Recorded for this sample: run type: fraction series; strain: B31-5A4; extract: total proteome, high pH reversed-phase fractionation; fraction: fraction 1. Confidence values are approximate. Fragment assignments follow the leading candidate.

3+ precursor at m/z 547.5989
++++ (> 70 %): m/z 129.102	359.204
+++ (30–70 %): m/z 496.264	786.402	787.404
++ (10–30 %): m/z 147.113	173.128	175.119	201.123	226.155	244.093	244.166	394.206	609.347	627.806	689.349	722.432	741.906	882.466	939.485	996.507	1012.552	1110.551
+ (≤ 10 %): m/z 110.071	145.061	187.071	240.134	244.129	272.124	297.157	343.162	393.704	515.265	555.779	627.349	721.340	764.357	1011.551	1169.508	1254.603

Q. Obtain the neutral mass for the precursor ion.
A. M = (m/z − 1.00728) × 3 = 1639.775 Da.

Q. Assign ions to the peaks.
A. y3 (359.204), y4 (496.264), y5 (609.347), y9 (996.507), b2 (201.123), a2 (173.128), internal-GEG (244.093), y7 (882.466), y6 (722.432), y10 (1110.551), y12++ (627.806), y1 (175.119), y8 (939.485), b3-H2O (240.134), y15++ (764.357), internal-GE (187.071), imm. H (110.071), y12 (1254.603), y10++ (555.779), internal-SG (145.061)

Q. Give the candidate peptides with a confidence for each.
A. ISGEGSNGGC(+57.02)IIHPSR
How sure: secure
Alternative assignments: none close

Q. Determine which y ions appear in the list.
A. y1, y3, y4, y5, y6, y7, y8, y9, y10, y12 and y15.

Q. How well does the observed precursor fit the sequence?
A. We calculate m/z 547.5985, so the error is +0.7 ppm.

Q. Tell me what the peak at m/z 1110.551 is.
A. For m/z 1110.551, the assignment is y10: the last 10 residues (NGGCIIHPSR), charge 1+.

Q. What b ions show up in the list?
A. b2.